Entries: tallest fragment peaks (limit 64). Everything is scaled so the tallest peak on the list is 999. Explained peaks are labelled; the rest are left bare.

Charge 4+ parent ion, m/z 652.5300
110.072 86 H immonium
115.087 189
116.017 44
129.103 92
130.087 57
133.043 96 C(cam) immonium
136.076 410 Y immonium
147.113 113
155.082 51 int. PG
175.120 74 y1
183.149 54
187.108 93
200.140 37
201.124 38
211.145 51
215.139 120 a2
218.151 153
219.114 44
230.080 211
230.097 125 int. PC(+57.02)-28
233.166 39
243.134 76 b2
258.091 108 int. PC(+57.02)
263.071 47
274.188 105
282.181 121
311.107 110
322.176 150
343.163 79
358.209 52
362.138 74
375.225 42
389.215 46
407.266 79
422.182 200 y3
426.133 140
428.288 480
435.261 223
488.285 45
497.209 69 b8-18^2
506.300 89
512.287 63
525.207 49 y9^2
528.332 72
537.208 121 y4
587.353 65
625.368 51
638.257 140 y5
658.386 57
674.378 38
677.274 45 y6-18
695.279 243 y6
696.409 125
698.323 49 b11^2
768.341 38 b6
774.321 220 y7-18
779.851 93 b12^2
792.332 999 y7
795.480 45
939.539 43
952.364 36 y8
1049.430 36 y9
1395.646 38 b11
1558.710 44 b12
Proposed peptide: LEDC(+57.02)HLQDRDLYPC(+57.02)PGTDC(+57.02)SR
ID confidence: 99%
Other contenders: none found
Mods: carbamidomethylation on C4, carbamidomethylation on C14 and carbamidomethylation on C19
Precursor error: -1.5 ppm
Intensity explained: 49%
Backbone bonds with an ion: 11 of 20
Protein match: Zinc finger protein Rlf (RLF, Q13129)
Position in protein: 660-680
Protein's organism: Homo sapiens
Precursor neutral mass: 2606.091 Da
Stretches of unproven order: L1-E2, D3-L6, Q7-L11, C19-S20
Probable second peptide in the scan: YM(+15.99)DVPENNQHGYEAGSVALHVEK, 4+, precursor 651.55. Ions: 147.113 [y1], 311.107 [b2], 375.225 [y3], 426.133 [b3], 512.287 [y4], 625.368 [y5], 696.409 [y6], 795.480 [y7]

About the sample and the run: The sample material stems from Homo sapiens. Recorded for this sample: strain: HEK293T; material: cells; method: Q Exactive, data-dependent MS/MS. The protease used was trypsin. The experiment used HCD for fragmentation.